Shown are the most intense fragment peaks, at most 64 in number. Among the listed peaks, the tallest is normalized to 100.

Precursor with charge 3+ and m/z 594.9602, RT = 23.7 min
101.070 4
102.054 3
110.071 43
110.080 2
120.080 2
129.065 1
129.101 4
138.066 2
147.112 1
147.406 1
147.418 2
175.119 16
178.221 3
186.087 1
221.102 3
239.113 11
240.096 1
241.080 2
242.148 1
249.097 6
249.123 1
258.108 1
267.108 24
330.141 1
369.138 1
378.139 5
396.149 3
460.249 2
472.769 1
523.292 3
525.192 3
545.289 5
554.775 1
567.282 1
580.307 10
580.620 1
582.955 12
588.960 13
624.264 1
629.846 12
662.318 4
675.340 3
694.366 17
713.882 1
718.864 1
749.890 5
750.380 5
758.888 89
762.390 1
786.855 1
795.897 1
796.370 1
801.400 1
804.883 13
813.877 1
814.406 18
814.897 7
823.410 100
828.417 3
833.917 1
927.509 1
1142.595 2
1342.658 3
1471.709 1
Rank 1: HEEEVNTLRSQLGDR
ID confidence: 99%
Explained intensity: 87%
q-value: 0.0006
Termini: one end was not made by the enzyme
Order taken from the database: L8-R9, S10-Q11, G13-D14
Fragment matches: immonium Q (101.070) | immonium E (102.054) | immonium H (110.071) | y1 (175.119) | a2 (239.113) | internal QL (242.148) | b2-H2O (249.097) | b2 (267.108) | y3-NH3 (330.141) | b3-H2O (378.139) | b3 (396.149) | y4 (460.249) | y8²⁺ (472.769) | y9²⁺ (523.292) | b4 (525.192) | b9²⁺ (554.775) | y10²⁺ (580.307) | precursor-H2O³⁺ (588.960) | b5 (624.264) | y11²⁺ (629.846) | b11²⁺ (662.318) | y6 (675.340) | y12²⁺ (694.366) | b12²⁺ (718.864) | y13-H2O²⁺ (749.890) | y13-NH3²⁺ (750.380) | y13²⁺ (758.888) | b14-NH3²⁺ (796.370) | b14²⁺ (804.883) | y7-NH3 (814.406) | y14-NH3²⁺ (814.897) | y14²⁺ (823.410) | y8-NH3 (927.509) | y10-NH3 (1142.595)

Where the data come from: The sample: run type: standard; material: synthetic tryptic peptide pool. Run on Orbitrap Fusion ETD, fragmented with HCD. No biological sample was used; the peptides were synthesised.